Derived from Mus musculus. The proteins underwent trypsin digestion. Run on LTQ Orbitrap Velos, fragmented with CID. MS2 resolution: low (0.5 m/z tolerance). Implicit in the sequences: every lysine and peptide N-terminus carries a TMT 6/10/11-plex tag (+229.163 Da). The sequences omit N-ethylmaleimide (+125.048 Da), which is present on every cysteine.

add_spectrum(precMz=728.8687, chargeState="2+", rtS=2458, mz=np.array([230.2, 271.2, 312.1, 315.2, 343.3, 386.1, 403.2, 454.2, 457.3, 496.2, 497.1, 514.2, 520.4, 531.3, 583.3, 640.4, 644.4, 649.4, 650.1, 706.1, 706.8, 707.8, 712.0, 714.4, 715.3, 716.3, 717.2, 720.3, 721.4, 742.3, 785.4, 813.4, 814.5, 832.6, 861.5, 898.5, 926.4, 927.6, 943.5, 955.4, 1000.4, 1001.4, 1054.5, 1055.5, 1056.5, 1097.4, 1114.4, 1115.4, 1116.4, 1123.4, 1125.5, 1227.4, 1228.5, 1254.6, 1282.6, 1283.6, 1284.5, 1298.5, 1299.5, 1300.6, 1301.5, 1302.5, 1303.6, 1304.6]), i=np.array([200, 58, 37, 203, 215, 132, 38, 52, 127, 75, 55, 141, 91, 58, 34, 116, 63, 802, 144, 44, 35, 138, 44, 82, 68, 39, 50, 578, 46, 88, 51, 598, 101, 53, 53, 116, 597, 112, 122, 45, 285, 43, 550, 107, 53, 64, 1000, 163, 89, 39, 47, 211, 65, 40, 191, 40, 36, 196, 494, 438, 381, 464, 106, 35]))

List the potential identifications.
INGCAIQCR
Probability: 99%

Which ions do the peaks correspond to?
ion	m/z
a1	315.2
b1	343.3
y2-NH3	386.1
y2	403.2
b2	457.3
b3-H2O	496.2
b3 or y3-NH3	514.2
y3	531.3
y4	644.4
a4	714.4
b4	742.3
a5	785.4
b5	813.4
b5+i	814.5
b6	926.4
b6+i	927.6
y6	943.5
y7	1000.4
y7+i	1001.4
b7	1054.5
b7+i	1055.5
y8-NH3	1097.4
y8	1114.4
y8+i	1115.4
a8	1254.6
b8	1282.6
b8+i	1283.6

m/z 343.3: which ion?
What appears at m/z 343.3 is b1, namely the first residue (I), charge 1+.

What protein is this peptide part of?
Pyruvate carboxylase, mitochondrial (Pc, Q05920), residues 369 to 377 (not unique: other genes encoding it, 1).

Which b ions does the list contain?
b1, b2, b4, b5, b6, b7 and b8.

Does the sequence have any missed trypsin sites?
None were missed.